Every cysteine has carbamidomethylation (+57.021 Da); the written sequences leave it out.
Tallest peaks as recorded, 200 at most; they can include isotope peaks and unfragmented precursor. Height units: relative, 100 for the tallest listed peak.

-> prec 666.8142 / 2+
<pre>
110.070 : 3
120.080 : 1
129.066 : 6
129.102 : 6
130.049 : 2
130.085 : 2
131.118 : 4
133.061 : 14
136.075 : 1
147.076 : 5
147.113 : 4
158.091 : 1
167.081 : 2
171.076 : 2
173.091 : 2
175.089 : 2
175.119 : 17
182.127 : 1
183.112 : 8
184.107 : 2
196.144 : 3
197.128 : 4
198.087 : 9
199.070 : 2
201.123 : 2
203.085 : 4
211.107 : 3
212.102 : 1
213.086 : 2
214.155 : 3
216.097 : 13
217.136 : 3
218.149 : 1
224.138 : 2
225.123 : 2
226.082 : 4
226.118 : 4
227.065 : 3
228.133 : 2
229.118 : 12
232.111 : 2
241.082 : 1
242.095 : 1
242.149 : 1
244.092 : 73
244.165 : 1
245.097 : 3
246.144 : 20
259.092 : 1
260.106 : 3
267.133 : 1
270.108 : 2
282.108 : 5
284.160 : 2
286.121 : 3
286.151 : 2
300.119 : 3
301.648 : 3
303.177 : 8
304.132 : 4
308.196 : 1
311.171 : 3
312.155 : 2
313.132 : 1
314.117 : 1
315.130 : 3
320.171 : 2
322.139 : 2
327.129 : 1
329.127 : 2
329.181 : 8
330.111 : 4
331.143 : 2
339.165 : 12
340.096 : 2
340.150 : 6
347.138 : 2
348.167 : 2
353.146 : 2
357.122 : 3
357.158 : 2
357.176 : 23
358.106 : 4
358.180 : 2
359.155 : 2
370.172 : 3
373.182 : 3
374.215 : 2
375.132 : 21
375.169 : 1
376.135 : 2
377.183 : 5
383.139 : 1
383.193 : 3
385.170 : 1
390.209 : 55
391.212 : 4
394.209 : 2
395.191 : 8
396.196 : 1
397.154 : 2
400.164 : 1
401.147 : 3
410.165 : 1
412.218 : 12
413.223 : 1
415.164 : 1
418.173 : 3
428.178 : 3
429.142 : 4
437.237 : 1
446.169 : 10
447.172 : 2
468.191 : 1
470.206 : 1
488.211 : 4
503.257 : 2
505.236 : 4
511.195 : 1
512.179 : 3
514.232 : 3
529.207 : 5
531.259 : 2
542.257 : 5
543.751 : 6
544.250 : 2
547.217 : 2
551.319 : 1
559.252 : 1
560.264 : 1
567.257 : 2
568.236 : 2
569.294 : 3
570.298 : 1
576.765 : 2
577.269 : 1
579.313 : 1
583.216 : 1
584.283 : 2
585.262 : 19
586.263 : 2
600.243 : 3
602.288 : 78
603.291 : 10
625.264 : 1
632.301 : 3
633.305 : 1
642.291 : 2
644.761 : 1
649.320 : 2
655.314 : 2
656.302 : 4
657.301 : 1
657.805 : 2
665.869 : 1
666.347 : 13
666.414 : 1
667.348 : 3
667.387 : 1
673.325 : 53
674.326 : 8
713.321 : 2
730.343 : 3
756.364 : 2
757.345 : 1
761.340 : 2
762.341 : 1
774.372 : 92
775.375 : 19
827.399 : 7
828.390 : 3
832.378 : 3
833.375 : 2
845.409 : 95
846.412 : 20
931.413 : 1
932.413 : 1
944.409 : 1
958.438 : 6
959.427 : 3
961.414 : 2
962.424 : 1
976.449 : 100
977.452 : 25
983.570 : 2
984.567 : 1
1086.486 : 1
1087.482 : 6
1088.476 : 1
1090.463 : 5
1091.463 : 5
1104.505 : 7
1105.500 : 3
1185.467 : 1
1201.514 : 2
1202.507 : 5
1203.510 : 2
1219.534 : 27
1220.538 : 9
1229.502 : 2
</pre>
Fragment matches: [(158.091, "y1-17"), (173.091, "int AT"), (175.089, "int MA-28"), (175.119, "y1"), (198.087, "int SQ-18"), (201.123, "a2"), (203.085, "int MA"), (211.107, "b2-18"), (213.086, "int PD"), (216.097, "int SQ"), (229.118, "b2"), (232.111, "int QM-28"), (244.092, "int N[Deamidated]Q"), (245.097, "int N[Deamidated]Q 13C"), (260.106, "int QM"), (282.108, "int PDS-18"), (286.121, "int MAT-18"), (286.151, "y2-17"), (300.119, "int PDS"), (303.177, "y2"), (304.132, "int MAT"), (329.181, "a3"), (331.143, "int QMA"), (339.165, "b3-18"), (340.150, "b3-17"), (357.176, "b3"), (358.180, "b3 13C"), (373.182, "y3-17"), (375.132, "int N[Deamidated]QM"), (375.169, "int MATA"), (376.135, "int N[Deamidated]QM 13C"), (385.170, "int TAPD"), (390.209, "y3"), (391.212, "y3 13C"), (428.178, "int PDSQ"), (446.169, "int N[Deamidated]QMA"), (447.172, "int N[Deamidated]QMA 13C"), (470.206, "b4-18"), (488.211, "b4"), (505.236, "y4"), (531.259, "a5"), (543.751, "y10-18(2+)"), (544.250, "y10-18(2+) 13C"), (559.252, "b5"), (584.283, "y5-18"), (585.262, "y5-17"), (586.263, "y5-17 13C"), (602.288, "y5"), (603.291, "y5 13C"), (642.291, "b6-18"), (655.314, "y6-18"), (656.302, "y6-17"), (657.301, "y6-17 13C"), (657.805, "precursor-18(2+)"), (673.325, "y6"), (674.326, "y6 13C"), (713.321, "b7-18"), (756.364, "y7-18"), (757.345, "y7-17"), (774.372, "y7"), (775.375, "y7 13C"), (827.399, "y8-18"), (828.390, "b8"), (845.409, "y8"), (846.412, "y8 13C"), (958.438, "y9-18"), (959.427, "y9-17"), (976.449, "y9"), (977.452, "y9 13C"), (1087.482, "y10-17"), (1088.476, "y10-17 13C"), (1104.505, "y10"), (1105.500, "y10 13C"), (1201.514, "y11-18"), (1202.507, "y11-17"), (1203.510, "y11-17 13C"), (1219.534, "y11"), (1220.538, "y11 13C")]
Call: IN[Deamidated]QMATAPDSQR
Estimated confidence: very high, 99%
Monoisotopic mass: 1331.6140 Da | Protein match: Structural maintenance of chromosomes protein 3 (SMC3, Q9UQE7) | Protein's organism: Homo sapiens | Neutral mass: 1331.614 Da | Residues the ladder does not order: none

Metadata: Sample source (organism): Homo sapiens. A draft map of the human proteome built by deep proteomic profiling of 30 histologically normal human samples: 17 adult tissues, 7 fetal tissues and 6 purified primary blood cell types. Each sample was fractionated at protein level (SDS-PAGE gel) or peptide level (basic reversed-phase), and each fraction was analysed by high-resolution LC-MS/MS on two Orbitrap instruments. Sample details: clinical group: histologically normal; time: adult; material: CD8+ T cells; extract: basic reversed-phase peptide fractionation; method: basic reversed-phase fractionation, LTQ Orbitrap Elite; fraction: 19. Proteolysis was carried out with trypsin. Which fragmentation method? HCD.